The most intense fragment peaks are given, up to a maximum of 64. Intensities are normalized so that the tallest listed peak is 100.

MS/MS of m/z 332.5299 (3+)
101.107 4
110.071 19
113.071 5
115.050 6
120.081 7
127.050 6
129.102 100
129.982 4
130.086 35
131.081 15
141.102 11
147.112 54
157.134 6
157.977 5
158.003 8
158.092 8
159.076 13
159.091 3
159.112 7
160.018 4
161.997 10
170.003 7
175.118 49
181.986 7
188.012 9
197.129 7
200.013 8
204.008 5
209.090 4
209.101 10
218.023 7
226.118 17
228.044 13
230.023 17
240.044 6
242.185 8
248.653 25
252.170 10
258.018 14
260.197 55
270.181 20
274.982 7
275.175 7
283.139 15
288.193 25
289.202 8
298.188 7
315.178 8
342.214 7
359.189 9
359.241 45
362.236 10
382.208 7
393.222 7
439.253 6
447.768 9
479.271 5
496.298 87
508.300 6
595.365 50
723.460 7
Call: TGNKVHAIR
Chance of being right: 99%
Modified residues: none; Theoretical neutral mass: 994.5672 Da; Share of listed intensity explained: 38%; Cleavages seen: 7 of 8; Protein's organism: Mus musculus; Neutral mass: 994.568 Da
Identified fragments:
101.107 4 imm K
110.071 19 imm H
113.071 5 unassigned
115.050 6 unassigned
120.081 7 unassigned
127.050 6 unassigned
129.102 100 unassigned
129.982 4 unassigned
130.086 35 unassigned
131.081 15 a2
141.102 11 unassigned
147.112 54 unassigned
157.134 6 unassigned
157.977 5 unassigned
158.003 8 unassigned
158.092 8 y1-NH3
159.076 13 b2
159.091 3 unassigned
159.112 7 unassigned
160.018 4 unassigned
161.997 10 unassigned
170.003 7 unassigned
175.118 49 y1
181.986 7 unassigned
188.012 9 unassigned
197.129 7 unassigned
200.013 8 unassigned
204.008 5 unassigned
209.090 4 unassigned
209.101 10 unassigned
218.023 7 unassigned
226.118 17 unassigned
228.044 13 unassigned
230.023 17 unassigned
240.044 6 unassigned
242.185 8 unassigned
248.653 25 y4++
252.170 10 unassigned
258.018 14 unassigned
260.197 55 unassigned
270.181 20 unassigned
274.982 7 unassigned
275.175 7 unassigned
283.139 15 unassigned
288.193 25 unassigned
289.202 8 unassigned
298.188 7 y5++
315.178 8 unassigned
342.214 7 y3-NH3
359.189 9 unassigned
359.241 45 y3
362.236 10 y6++
382.208 7 unassigned
393.222 7 unassigned
439.253 6 y8-NH3++
447.768 9 y8++
479.271 5 y4-NH3
496.298 87 y4
508.300 6 unassigned
595.365 50 y5
723.460 7 y6

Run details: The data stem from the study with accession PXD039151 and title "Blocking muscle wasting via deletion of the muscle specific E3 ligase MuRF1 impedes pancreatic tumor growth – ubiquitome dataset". Sample: Mus musculus. Sample conditions: material: tibialis anterior muscle (pooled); extract: diGly (K-ε-GG) ubiquitin remnant peptide enrichment. For digestion, trypsin was used. Which instrument and fragmentation? Orbitrap Fusion Lumos and HCD.